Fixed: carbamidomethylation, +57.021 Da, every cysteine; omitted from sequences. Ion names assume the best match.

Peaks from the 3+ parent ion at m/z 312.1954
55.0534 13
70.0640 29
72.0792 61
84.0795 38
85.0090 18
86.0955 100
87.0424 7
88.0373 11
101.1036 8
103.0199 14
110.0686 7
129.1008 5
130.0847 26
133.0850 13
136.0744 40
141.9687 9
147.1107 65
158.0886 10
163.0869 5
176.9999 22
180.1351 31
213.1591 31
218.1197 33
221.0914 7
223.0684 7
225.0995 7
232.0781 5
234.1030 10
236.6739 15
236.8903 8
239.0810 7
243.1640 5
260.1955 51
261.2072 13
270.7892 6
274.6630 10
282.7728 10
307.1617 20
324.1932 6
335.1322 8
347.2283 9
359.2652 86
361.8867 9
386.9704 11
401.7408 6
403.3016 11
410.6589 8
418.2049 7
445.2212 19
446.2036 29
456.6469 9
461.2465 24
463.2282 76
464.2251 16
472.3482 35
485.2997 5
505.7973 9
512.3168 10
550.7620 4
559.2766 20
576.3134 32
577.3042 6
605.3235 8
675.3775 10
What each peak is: 86.0955 imm. L/I | 359.2652 y3 | 463.2282 b4 | 147.1107 y1 | 72.0792 imm. V | 260.1955 y2 | 136.0744 imm. Y | 84.0795 imm. K-NH3 | 472.3482 y4 | 576.3134 b5 | 213.1591 IV internal | 180.1351 y3^2 | 446.2036 b4-NH3 | 130.0847 y1-NH3 | 559.2766 b5-NH3 | 445.2212 b4-H2O | 236.6739 y4^2 | 675.3775 b6 | 335.1322 NGY internal | 221.0914 GY internal | 129.1008 y1-H2O
Suggested sequence: KNGYIVIK
Posterior probability: 95%
Mods: none; Formula: C44H75N11O11; Theoretical neutral mass: 933.5648 Da; Precursor error: -0.4 ppm; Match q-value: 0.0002

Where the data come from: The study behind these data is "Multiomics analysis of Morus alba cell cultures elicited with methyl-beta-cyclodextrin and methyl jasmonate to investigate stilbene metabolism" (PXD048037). Organism: Morus alba. Sample details: material: suspension culture cells; extract: total protein, phenol extraction, tryptic digest; time: 48 h. Proteolysis: trypsin. Precursors were fragmented using CID; instrument: 6550 iFunnel Q-TOF LC/MS.